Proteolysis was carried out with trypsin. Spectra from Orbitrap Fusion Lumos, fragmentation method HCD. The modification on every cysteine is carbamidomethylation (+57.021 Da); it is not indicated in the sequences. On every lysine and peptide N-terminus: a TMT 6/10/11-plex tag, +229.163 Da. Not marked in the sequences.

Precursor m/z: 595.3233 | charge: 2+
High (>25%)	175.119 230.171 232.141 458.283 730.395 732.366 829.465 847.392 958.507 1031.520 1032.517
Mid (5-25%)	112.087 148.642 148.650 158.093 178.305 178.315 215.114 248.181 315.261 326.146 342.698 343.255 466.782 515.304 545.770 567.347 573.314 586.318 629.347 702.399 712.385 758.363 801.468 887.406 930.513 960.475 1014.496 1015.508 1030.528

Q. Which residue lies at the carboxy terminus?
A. Arginine (R)

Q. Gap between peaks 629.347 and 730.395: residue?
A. The separation is 101.048, consistent with threonine (T) at residue mass 101.048.

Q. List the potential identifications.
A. LN[Deamidated]GNTVEGR
ID confidence: 99%
Next best: none

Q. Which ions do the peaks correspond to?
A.
mz,ion
175.119,y1
232.141,y2
732.366,y7
847.392,y8
343.255,b1
458.283,b2
515.304,b3
629.347,b4
730.395,b5
829.465,b6
958.507,b7
158.093,y1-NH3
215.114,y2-NH3
712.385,b5-H2O
315.261,a1
702.399,a5
801.468,a6
930.513,a7
586.318,precursor-H2O(2+)
112.087,immonium R-NH3
230.171,tag ion

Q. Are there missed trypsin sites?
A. Zero.

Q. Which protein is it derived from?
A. Small ribosomal subunit protein cS22 (PSRP2, Q8VYM4), residues 137 to 145; the same sequence is also encoded elsewhere (other genes: 2).

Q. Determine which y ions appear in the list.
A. y1, y2, y7 and y8.